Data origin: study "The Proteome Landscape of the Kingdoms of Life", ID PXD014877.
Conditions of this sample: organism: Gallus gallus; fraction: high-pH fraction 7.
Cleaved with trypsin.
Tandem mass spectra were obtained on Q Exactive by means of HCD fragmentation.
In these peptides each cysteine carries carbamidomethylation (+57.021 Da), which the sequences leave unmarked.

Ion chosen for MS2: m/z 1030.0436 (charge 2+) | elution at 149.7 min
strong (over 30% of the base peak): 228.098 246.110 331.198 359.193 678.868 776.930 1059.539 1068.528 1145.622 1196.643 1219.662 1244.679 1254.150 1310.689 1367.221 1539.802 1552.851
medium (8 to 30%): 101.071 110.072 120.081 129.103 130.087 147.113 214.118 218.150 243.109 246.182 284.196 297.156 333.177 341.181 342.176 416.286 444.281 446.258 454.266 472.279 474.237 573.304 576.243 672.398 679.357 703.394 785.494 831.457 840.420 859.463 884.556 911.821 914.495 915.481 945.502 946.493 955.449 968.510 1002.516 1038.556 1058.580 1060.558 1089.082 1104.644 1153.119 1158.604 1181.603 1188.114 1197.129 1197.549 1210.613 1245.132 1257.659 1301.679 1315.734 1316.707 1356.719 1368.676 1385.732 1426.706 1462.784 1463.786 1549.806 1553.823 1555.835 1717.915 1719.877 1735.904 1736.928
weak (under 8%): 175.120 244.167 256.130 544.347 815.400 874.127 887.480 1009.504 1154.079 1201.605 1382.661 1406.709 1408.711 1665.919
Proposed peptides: unknown
Neutral mass: 2058.073 Da